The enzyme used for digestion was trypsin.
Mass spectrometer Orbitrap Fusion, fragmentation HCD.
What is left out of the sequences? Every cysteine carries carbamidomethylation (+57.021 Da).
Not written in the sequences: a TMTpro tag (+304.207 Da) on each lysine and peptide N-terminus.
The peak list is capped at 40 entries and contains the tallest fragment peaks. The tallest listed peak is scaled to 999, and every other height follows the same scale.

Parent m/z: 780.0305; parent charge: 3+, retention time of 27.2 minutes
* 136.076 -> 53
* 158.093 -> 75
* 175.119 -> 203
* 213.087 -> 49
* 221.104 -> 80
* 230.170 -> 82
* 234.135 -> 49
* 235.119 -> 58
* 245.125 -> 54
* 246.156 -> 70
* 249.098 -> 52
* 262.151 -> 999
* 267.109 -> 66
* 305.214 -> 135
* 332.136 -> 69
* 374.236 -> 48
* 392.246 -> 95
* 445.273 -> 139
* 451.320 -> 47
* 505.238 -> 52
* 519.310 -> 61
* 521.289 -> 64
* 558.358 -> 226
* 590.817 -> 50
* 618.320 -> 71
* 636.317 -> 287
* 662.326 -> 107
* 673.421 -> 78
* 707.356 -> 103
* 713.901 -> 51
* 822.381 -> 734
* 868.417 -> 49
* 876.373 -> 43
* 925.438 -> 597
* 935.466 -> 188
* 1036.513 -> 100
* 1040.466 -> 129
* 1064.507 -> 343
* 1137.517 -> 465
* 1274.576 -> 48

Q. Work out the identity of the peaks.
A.
y1 +R 175.119
y2 +S 262.151
y4 +QD 505.238
y5 +L 618.320
y7 +SY 868.417
y8 +G 925.438
y9 +D 1040.466
y10 +P 1137.517
y11 +H 1274.576
b1 +S 392.246
b2 +E 521.289
b3 +D 636.317
b4 +A 707.356
b5 +D 822.381
b6 +L 935.466
b7 +E 1064.507
y1-NH3 158.093
y2-NH3 245.125
a7 1036.513
int(PD) 213.087
int(HP) 235.119
int(EH-H2O) 249.098
int(EH) 267.109
imm Y 136.076
tag ion 305.214

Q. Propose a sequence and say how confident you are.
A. SEDADLEHPDGSYLQDSR
Estimated probability: 0.99

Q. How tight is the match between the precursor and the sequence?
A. Calc. m/z 780.0300, error +0.6 ppm.